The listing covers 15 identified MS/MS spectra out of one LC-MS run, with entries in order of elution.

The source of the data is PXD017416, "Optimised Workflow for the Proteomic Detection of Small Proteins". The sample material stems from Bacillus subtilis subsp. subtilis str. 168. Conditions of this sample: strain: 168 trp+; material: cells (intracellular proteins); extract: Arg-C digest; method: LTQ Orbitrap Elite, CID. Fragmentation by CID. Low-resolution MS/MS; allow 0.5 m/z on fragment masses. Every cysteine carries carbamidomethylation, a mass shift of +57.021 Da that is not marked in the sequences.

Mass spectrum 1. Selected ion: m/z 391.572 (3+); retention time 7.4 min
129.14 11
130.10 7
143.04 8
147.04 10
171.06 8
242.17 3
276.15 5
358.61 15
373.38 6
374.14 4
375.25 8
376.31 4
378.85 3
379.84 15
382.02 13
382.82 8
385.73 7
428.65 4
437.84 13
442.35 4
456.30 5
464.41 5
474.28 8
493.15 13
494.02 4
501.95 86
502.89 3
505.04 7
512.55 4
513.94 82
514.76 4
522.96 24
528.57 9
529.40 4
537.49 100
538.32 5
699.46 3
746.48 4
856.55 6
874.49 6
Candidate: VAKKSGQVLDK - 99%
Calculated mass: 1171.6925 Da | Bonds covered: 7 of 10 | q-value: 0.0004 | From protein: Large ribosomal subunit protein uL24 (rplX, P0CI78) | Organism: Bacillus subtilis
Peak assignments:
147.04 → y(1)
375.25 → y(3)
474.28 → y(4)
746.48 → y(7)
874.49 → y(8)
437.84 → y(8)^2
501.95 → y(9)^2
537.49 → y(10)^2
358.61 → y(10)^3
171.06 → b(2)
699.46 → b(7)
513.94 → b(10)^2
129.14 → y(1)-H2O
143.04 → a(2)

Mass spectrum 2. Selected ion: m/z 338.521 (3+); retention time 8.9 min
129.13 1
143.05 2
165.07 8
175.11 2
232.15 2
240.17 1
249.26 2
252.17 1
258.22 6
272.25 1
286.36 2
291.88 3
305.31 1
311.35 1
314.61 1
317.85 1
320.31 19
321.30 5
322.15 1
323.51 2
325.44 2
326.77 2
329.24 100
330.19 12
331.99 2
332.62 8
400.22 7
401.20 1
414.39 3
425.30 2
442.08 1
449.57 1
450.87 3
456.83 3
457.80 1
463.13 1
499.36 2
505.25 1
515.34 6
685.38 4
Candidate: RDKDGIPGR - 99%
Calculated mass: 1012.5414 Da | Bonds covered: 4 of 8 | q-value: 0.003 | From protein: Large ribosomal subunit protein uL2 (rplB, P42919) | Organism: Bacillus subtilis
Peak assignments:
232.15 → y(2)
329.24 → y(3)
165.07 → y(3)^2
499.36 → y(5)
400.22 → b(3)
515.34 → b(4)
258.22 → b(4)^2
685.38 → b(6)
332.62 → p-H2O^3
401.20 → b(3)+i

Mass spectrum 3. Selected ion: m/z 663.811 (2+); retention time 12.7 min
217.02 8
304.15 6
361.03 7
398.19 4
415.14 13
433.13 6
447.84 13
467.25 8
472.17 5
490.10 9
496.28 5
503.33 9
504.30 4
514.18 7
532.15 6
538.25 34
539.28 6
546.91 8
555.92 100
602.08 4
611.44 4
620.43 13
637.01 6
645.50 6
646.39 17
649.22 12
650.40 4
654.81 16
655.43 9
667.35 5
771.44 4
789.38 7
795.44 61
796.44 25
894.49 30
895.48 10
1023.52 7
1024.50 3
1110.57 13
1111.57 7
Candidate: SESEVKEAYER - 99%
Calculated mass: 1325.6099 Da | Bonds covered: 7 of 10 | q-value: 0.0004 | From protein: Pyruvate carboxylase (pyc, Q9KWU4) | Organism: Bacillus subtilis
Peak assignments:
467.25 → y(3)
538.25 → y(4)
667.35 → y(5)
795.44 → y(6)
398.19 → y(6)^2
894.49 → y(7)
447.84 → y(7)^2
1110.57 → y(9)
555.92 → y(9)^2
620.43 → y(10)^2
217.02 → b(2)
433.13 → b(4)
532.15 → b(5)
789.38 → b(7)
649.22 → y(5)-H2O
546.91 → y(9)-H2O^2
611.44 → y(10)-H2O^2
415.14 → b(4)-H2O
514.18 → b(5)-H2O
771.44 → b(7)-H2O
503.33 → y(8)-H2O^2 or b(9)-H2O^2
654.81 → p-H2O^2
539.28 → y(4)+i
650.40 → y(5)-H2O+i
796.44 → y(6)+i
895.48 → y(7)+i
1111.57 → y(9)+i

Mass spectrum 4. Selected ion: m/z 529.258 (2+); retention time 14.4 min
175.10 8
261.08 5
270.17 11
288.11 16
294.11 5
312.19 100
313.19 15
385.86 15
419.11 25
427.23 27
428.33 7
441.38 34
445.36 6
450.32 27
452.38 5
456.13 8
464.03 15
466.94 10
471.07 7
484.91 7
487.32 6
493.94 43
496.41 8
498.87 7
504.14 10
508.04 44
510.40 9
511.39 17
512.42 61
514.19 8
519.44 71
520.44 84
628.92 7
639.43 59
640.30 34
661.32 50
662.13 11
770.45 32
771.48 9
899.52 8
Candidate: ASEMIVDHR - 99%
Calculated mass: 1056.5022 Da | Bonds covered: 7 of 8 | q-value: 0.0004 | From protein: UPF0358 protein YlaN (ylaN, O07638) | Organism: Bacillus subtilis
Peak assignments:
175.10 → y(1)
312.19 → y(2)
427.23 → y(3)
639.43 → y(5)
770.45 → y(6)
385.86 → y(6)^2
899.52 → y(7)
450.32 → y(7)^2
493.94 → y(8)^2
288.11 → b(3)
419.11 → b(4)
294.11 → y(2)-H2O
484.91 → y(8)-H2O^2
270.17 → b(3)-H2O
514.19 → b(5)-H2O
520.44 → p-H2O^2
428.33 → y(3)+i
771.48 → y(6)+i

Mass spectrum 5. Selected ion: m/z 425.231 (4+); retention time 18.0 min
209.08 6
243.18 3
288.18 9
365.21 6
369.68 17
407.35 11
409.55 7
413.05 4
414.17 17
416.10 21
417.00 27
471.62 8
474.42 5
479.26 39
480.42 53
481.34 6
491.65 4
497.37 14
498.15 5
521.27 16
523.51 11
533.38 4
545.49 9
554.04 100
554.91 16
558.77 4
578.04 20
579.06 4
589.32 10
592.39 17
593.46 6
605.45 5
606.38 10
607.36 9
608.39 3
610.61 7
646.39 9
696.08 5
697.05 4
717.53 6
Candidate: HAVGNIFNKKGDELR - 99%
Calculated mass: 1696.9009 Da | Bonds covered: 10 of 14 | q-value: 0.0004 | From protein: General stress protein 17M (yflT, P80241) | Organism: Bacillus subtilis
Peak assignments:
288.18 → y(2)
589.32 → y(5)
717.53 → y(6)
480.42 → y(8)^2
554.04 → y(9)^2
610.61 → y(10)^2
407.35 → y(10)^3
696.08 → y(12)^2
497.37 → y(13)^3
521.27 → y(14)^3
209.08 → b(2)
365.21 → b(4)
479.26 → b(5)
592.39 → b(6)
593.46 → b(6)+i

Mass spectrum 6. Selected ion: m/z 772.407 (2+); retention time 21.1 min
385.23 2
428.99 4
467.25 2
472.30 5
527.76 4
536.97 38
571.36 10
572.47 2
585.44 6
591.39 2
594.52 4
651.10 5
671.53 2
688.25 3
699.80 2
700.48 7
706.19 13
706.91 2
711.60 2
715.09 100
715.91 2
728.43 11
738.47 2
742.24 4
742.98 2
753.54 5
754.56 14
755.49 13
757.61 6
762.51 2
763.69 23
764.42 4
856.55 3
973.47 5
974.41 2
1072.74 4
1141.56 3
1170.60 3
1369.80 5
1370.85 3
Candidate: DKLDSEREVSPLR - 99%
Calculated mass: 1542.8002 Da | Bonds covered: 8 of 12 | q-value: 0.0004 | From protein: Cytidylate kinase (cmk, P38493) | Organism: Bacillus subtilis
Peak assignments:
385.23 → y(3)
571.36 → y(5)
700.48 → y(6)
856.55 → y(7)
428.99 → y(7)^2
594.52 → y(10)^2
651.10 → y(11)^2
715.09 → y(12)^2
688.25 → b(6)
973.47 → b(8)
1369.80 → b(12)
1170.60 → y(10)-NH3
585.44 → y(10)-H2O^2
706.19 → y(12)-H2O^2
1141.56 → b(10)-H2O
536.97 → y(9)^2 or b(9)^2
763.69 → p-H2O^2
572.47 → y(5)+i
974.41 → b(8)+i
1370.85 → b(12)+i

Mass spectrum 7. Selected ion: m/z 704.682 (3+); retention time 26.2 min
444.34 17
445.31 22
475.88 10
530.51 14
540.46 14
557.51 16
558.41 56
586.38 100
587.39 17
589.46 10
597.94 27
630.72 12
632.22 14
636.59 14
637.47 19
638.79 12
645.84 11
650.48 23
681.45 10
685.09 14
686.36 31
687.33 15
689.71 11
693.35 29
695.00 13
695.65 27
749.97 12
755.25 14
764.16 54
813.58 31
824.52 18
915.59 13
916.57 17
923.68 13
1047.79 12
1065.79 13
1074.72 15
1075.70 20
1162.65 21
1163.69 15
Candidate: RPQNTFATMDHNIPTVNR - 90%
Calculated mass: 2111.0331 Da | Bonds covered: 6 of 17 | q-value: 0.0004 | From protein: 3-isopropylmalate dehydratase large subunit (leuC, P80858) | Organism: Bacillus subtilis
Peak assignments:
586.38 → y(5)
813.58 → y(7)
475.88 → y(8)^2
1065.79 → y(9)
685.09 → y(12)^2
916.57 → b(8)
1162.65 → b(10)
650.48 → b(11)^2
764.16 → b(13)^2
681.45 → y(6)-H2O
587.39 → y(5)+i
1163.69 → b(10)+i

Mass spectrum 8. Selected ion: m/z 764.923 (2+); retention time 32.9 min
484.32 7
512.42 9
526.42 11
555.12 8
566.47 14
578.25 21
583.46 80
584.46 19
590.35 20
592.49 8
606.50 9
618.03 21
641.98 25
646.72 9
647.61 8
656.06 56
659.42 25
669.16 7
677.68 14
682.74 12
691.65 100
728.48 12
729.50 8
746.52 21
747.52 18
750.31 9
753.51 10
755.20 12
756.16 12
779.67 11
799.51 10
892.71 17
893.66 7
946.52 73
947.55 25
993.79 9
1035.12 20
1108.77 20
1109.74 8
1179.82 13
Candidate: KKQVVPVLTDAMAE - 99%
Calculated mass: 1527.8331 Da | Bonds covered: 9 of 13 | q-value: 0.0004 | From protein: Manganese-dependent inorganic pyrophosphatase (ppaC, P37487) | Organism: Bacillus subtilis
Peak assignments:
750.31 → y(7)
946.52 → y(9)
484.32 → b(4)
583.46 → b(5)
779.67 → b(7)
892.71 → b(8)
993.79 → b(9)
1108.77 → b(10)
555.12 → b(10)^2
1179.82 → b(11)
656.06 → b(12)^2
691.65 → b(13)^2
566.47 → b(5)-NH3
756.16 → p-H2O^2
584.46 → b(5)+i
893.66 → b(8)+i
947.55 → y(9)+i
1109.74 → b(10)+i

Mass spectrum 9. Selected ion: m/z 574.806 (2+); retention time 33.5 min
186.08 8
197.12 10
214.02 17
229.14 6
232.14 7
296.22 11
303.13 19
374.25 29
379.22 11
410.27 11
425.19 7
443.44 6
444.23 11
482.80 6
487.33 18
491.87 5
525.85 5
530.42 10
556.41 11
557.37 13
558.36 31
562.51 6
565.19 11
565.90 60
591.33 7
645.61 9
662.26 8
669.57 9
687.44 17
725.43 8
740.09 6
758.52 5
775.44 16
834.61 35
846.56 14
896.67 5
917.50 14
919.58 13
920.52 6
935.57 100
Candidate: NVTFEAIAAGR - 99%
Calculated mass: 1147.5986 Da | Bonds covered: 8 of 10 | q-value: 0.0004 | From protein: Electron transfer flavoprotein subunit alpha (etfA, P94551) | Organism: Bacillus subtilis
Peak assignments:
232.14 → y(2)
303.13 → y(3)
374.25 → y(4)
487.33 → y(5)
558.36 → y(6)
687.44 → y(7)
834.61 → y(8)
935.57 → y(9)
591.33 → b(5)
662.26 → b(6)
775.44 → b(7)
846.56 → b(8)
917.50 → b(9)
197.12 → b(2)-NH3
444.23 → b(4)-H2O
758.52 → b(7)-NH3
186.08 → a(2)
565.90 → p-H2O^2

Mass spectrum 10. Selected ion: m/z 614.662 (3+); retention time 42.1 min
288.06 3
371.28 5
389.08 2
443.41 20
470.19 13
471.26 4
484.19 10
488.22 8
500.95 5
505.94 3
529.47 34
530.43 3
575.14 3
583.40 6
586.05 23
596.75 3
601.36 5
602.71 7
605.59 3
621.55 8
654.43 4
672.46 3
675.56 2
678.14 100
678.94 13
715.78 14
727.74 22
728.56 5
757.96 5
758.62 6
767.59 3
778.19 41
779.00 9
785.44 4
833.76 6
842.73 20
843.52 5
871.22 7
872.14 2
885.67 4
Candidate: TGETVIAIGDPLGKDLSR - 90%
Calculated mass: 1840.9894 Da | Bonds covered: 11 of 17 | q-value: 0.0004 | From protein: Serine protease Do-like HtrA (htrA, O34358) | Organism: Bacillus subtilis
Peak assignments:
675.56 → y(6)
885.67 → y(8)
443.41 → y(8)^2
500.95 → y(9)^2
529.47 → y(10)^2
586.05 → y(11)^2
621.55 → y(12)^2
678.14 → y(13)^2
727.74 → y(14)^2
778.19 → y(15)^2
842.73 → y(16)^2
871.22 → y(17)^2
288.06 → b(3)
389.08 → b(4)
488.22 → b(5)
672.46 → b(7)
785.44 → b(8)
371.28 → b(4)-H2O
583.40 → b(6)-H2O
654.43 → b(7)-H2O
470.19 → b(5)-H2O or b(10)-H2O^2

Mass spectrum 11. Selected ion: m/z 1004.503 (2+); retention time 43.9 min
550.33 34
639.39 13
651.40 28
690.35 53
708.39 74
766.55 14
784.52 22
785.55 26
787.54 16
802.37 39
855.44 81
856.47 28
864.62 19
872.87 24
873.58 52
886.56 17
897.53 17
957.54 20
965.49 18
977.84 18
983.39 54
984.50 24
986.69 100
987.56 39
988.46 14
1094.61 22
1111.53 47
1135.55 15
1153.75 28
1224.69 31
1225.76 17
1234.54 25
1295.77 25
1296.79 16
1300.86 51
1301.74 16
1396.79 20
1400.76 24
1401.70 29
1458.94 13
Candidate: LIDAAQTALQQFGTGSSGSR - 90%
Calculated mass: 2007.0021 Da | Bonds covered: 9 of 19 | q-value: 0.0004 | From protein: 8-amino-7-oxononanoate synthase 2 (bioF, P53556) | Organism: Bacillus subtilis
Peak assignments:
550.33 → y(6)
651.40 → y(7)
708.39 → y(8)
855.44 → y(9)
983.39 → y(10)
1111.53 → y(11)
1224.69 → y(12)
1295.77 → y(13)
1396.79 → y(14)
784.52 → b(8)
897.53 → b(9)
1153.75 → b(11)
1300.86 → b(12)
1458.94 → b(14)
965.49 → y(10)-H2O
1094.61 → y(11)-NH3
639.39 → y(13)-H2O^2
766.55 → b(8)-H2O
856.47 → y(9)+i
984.50 → y(10)+i
1225.76 → y(12)+i
1296.79 → y(13)+i
1301.74 → b(12)+i

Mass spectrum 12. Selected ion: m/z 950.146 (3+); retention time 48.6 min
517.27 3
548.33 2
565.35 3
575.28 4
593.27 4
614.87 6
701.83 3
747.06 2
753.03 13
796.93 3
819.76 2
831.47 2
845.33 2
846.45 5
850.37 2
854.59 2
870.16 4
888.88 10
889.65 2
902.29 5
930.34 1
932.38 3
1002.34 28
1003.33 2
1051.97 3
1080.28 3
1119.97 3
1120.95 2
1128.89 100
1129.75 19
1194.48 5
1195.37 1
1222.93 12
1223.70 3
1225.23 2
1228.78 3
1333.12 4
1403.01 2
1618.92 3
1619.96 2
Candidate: AIGYGMPGVTVNGNDPLEVYQAVKEAR - 90%
Calculated mass: 2847.4225 Da | Bonds covered: 7 of 26 | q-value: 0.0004 | From protein: 2-oxoisovalerate dehydrogenase subunit alpha (bfmBAA, P37940) | Organism: Bacillus subtilis
Peak assignments:
845.33 → y(15)^2
902.29 → y(16)^2
1002.34 → y(18)^2
1128.89 → y(21)^2
753.03 → y(21)^3
1194.48 → y(22)^2
1222.93 → y(23)^2
888.88 → y(25)^3
593.27 → b(6)
846.45 → b(9)
575.28 → b(6)-H2O
1228.78 → b(24)-H2O^2
565.35 → a(6)

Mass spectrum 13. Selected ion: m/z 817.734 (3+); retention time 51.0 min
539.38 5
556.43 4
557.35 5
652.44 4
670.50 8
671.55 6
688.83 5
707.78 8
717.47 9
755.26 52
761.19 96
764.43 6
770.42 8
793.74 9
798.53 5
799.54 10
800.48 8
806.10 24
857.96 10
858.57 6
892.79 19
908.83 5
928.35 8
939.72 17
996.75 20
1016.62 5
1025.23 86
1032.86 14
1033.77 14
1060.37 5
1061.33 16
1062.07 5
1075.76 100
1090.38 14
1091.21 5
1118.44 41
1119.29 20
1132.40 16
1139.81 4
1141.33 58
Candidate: GIMTGNYEEEIEQLFKGEKVH - 90%
Calculated mass: 2450.1788 Da | Bonds covered: 7 of 20 | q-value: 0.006 | From protein: Methylthioribose-1-phosphate isomerase (mtnA, O31662) | Organism: Bacillus subtilis
Peak assignments:
793.74 → y(13)^2
857.96 → y(14)^2
939.72 → y(15)^2
996.75 → y(16)^2
1025.23 → y(17)^2
1075.76 → y(18)^2
717.47 → y(18)^3
1141.33 → y(19)^2
761.19 → y(19)^3

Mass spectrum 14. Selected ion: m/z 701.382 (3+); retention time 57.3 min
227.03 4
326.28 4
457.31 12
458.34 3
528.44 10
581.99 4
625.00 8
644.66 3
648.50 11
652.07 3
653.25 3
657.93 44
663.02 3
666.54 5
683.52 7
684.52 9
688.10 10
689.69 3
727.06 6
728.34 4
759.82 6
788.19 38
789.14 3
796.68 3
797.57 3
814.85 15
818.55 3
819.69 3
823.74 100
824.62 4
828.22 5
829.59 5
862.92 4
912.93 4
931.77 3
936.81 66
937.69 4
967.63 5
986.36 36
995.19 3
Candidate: ELRENNFMKIVSLAPEVI - 90%
Calculated mass: 2101.1242 Da | Bonds covered: 4 of 17 | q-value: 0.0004 | From protein: Large ribosomal subunit protein uL14 (rplN, P12875) | Organism: Bacillus subtilis
Peak assignments:
457.31 → y(4)
688.10 → b(11)^2
823.74 → b(14)^2
936.81 → b(16)^2
625.00 → b(16)^3
986.36 → b(17)^2
657.93 → b(17)^3
528.44 → y(5) or b(4)
788.19 → y(14)^2 or b(13)^2
814.85 → b(14)-H2O^2 or b(14)-NH3^2
458.34 → y(4)+i

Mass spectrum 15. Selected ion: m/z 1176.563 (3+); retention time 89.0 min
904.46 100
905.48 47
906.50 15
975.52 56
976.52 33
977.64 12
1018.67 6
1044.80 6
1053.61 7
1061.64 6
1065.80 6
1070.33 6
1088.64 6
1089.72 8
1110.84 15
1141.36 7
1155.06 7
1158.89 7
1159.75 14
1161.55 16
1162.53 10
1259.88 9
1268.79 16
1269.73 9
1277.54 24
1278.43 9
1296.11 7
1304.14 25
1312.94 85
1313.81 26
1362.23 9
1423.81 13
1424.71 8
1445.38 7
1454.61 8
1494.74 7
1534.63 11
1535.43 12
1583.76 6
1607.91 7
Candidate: AIVKATDQSFSAETSEGVVLADFWAPWCGPCK - 90%
Calculated mass: 3526.6537 Da | Bonds covered: 11 of 31 | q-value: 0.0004 | From protein: Thioredoxin (trxA, P14949) | Organism: Bacillus subtilis
Peak assignments:
904.46 → y(7)
975.52 → y(8)
1161.55 → y(9)
1423.81 → y(11)
1494.74 → y(12)
1607.91 → y(13)
1155.06 → y(20)^2
1061.64 → b(10)
1110.84 → b(22)^2
1277.54 → b(24)^2
1312.94 → b(25)^2
1454.61 → b(27)^2
1534.63 → b(28)^2
1445.38 → b(27)-H2O^2
905.48 → y(7)+i
976.52 → y(8)+i
1162.53 → y(9)+i
1424.71 → y(11)+i